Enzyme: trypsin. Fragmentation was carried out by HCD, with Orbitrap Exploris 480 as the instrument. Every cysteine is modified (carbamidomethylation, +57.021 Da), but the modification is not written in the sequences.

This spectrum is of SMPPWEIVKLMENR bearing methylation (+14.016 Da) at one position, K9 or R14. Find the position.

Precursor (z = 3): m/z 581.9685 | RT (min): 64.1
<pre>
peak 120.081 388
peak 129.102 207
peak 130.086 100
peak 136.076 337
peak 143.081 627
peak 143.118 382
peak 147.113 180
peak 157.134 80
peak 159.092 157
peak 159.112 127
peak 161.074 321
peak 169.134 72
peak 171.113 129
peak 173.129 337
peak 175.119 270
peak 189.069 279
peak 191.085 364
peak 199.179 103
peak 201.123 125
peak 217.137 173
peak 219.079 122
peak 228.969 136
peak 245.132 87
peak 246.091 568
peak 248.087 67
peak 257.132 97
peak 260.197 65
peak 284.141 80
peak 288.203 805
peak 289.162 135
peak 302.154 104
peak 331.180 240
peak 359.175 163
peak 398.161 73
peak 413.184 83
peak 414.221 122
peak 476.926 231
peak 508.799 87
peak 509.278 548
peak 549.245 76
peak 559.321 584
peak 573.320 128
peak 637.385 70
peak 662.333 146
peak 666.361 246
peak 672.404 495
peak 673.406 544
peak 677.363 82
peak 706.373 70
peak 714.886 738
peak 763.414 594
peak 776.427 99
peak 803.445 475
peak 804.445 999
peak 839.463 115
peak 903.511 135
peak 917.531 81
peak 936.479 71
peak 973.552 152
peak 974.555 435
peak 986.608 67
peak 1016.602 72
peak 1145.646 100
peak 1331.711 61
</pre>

Modified at K9: SMPPWEIVK[+14.0157]LMENR. Compatible with y1 at 175.119, y2 at 289.162 and y5 at 662.333: K9. Not compatible: R14.

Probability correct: 90%
Fragment ions:
175.119,y1 +R
289.162,y2 +N
549.245,y4 +ME
662.333,y5 +L
804.445,y6 +K[+14.0157]
903.511,y7 +V
1016.602,y8 +I
508.799,y8++
1145.646,y9 +E
573.320,y9++
1331.711,y10 +W
666.361,y10++
714.886,y11++ +P
476.926,y11+++
763.414,y12++ +P
509.278,y12+++
219.079,b2 +SM
413.184,b4 +PP
706.373,y11-NH3++
191.085,a2
159.092,imm W